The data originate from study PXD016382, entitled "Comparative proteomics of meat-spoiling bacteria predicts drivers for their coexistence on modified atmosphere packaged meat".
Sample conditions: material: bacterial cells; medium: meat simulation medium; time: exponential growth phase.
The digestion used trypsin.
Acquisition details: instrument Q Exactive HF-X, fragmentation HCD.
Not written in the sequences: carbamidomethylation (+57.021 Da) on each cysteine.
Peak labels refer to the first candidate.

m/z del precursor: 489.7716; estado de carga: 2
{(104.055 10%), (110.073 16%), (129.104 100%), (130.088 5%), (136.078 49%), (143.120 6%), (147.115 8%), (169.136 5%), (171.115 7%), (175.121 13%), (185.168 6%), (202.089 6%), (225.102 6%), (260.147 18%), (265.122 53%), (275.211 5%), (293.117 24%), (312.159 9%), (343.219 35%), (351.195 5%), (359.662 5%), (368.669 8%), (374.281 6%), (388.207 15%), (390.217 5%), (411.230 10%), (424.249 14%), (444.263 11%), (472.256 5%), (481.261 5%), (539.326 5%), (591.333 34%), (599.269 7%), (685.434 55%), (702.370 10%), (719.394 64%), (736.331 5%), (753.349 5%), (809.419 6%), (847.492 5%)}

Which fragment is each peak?
y1 +R	175.121
y4 +TPA	444.263
y5 +F	591.333
y6 +Q	719.394
y7 +K	847.492
y7 2+	424.249
b2 +MK	260.147
b3 +Q	388.207
y6-NH3	702.370
y6-H2O 2+	351.195
parent-NH3 2+	481.261
imm M	104.055

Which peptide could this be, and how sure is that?
MKQFTPAR (prob. 0.99)